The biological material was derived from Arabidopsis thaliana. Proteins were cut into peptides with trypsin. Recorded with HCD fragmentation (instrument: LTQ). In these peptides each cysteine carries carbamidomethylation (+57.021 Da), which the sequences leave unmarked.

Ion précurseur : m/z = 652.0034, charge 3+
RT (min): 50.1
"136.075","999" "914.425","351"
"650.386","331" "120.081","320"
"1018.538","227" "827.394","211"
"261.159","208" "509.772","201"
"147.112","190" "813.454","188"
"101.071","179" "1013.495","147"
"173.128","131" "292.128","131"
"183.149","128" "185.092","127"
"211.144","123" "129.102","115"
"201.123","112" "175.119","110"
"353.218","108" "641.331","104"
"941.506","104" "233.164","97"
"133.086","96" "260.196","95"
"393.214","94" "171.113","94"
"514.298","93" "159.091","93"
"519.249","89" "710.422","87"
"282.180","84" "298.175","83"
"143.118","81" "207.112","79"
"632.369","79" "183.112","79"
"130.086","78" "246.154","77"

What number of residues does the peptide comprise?
The peptide is 18 residues long.

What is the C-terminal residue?
That is lysine (K).

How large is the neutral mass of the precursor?
1952.988 Da [(m/z − 1.00728) × 3].

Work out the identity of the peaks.
147.112 -> y1 +K, 260.196 -> y2 +I, 641.331 -> y5 +YSM, 827.394 -> y7 +GE, 914.425 -> y8 +S, 1013.495 -> y9 +V, 185.092 -> b2 +SP, 298.175 -> b3 +L, 650.386 -> b7, 813.454 -> b8 +Y, 941.506 -> b9 +Q, 129.102 -> y1-H2O, 130.086 -> y1-NH3, 632.369 -> b7-H2O, 183.149 -> internal-PL-CO, 211.144 -> internal-PL, 282.180 -> internal-PIA, 292.128 -> internal-YQ, 353.218 -> internal-PIAA, 101.071 -> imm Q, 136.075 -> imm Y

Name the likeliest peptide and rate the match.
- SPLPIAAYQVSGEYSMIK (99%)

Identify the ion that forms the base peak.
m/z 136.075 corresponds to imm Y, i.e. the immonium ion of tyrosine.

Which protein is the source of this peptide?
Delta-aminolevulinic acid dehydratase 1, chloroplastic (HEMB1, Q9SFH9), residues 367 to 384; number of other genes with the same peptide: 1.

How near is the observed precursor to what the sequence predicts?
The mass error is -1.7 ppm, as the calculated m/z is 652.0045.